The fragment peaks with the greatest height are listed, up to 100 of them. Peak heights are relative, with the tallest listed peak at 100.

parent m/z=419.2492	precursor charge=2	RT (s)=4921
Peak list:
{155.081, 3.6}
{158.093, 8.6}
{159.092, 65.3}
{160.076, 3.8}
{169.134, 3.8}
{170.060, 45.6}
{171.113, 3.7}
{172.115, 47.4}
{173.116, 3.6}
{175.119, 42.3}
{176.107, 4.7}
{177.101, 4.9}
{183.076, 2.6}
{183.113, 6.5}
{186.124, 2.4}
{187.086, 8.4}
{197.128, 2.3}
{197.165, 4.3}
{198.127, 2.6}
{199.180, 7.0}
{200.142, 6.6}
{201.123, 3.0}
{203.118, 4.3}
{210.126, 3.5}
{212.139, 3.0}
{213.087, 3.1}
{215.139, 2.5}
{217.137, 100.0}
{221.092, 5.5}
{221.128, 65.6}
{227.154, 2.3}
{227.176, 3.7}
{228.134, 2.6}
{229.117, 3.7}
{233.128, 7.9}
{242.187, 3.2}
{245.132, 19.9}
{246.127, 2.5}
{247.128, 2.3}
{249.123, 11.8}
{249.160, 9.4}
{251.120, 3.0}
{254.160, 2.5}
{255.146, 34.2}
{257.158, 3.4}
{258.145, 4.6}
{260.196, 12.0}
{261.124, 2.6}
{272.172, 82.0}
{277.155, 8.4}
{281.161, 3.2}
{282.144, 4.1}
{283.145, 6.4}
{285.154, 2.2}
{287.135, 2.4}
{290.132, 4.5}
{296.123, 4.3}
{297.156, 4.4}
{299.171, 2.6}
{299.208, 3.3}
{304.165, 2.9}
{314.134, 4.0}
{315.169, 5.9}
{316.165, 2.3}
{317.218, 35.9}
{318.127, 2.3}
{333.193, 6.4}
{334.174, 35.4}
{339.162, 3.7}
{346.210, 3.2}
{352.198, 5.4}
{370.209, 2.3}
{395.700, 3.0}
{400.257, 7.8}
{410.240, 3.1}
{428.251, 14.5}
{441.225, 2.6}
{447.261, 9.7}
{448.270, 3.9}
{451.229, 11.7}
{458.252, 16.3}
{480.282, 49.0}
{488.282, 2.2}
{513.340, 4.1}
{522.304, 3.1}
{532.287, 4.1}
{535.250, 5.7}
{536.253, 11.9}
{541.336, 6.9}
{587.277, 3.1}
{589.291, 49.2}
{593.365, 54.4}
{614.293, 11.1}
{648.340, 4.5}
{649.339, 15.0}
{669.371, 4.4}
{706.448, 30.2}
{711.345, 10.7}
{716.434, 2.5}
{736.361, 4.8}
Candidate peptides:
1. MLIYGLK, probability 99%
Mods: none; Elemental formula: C40H68N8O9S; Calculated monoisotopic mass: 836.4830 Da; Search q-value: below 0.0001; From protein: ArsC family protein (SPO1276, Q5LTY4); Order not shown by the fragments: L6-K7
Marked peaks:
  217.137 a2
  242.187 y2-H2O
  245.132 b2
  260.196 y2
  299.208 y3-H2O
  317.218 y3
  334.174 internal IYG
  410.240 prec-H2O(2+)
  447.261 internal LIYG
  480.282 y4
  593.365 y5
  706.448 y6

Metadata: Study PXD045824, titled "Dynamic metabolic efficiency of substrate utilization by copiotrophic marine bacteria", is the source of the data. The study's record names Alteromonas macleodii and Ruegeria pomeroyi DSS-3. Recorded for this sample: strain: DSS-3; material: cells; medium: glucose + acetate. The protease used was trypsin. Instrument used: Orbitrap Fusion.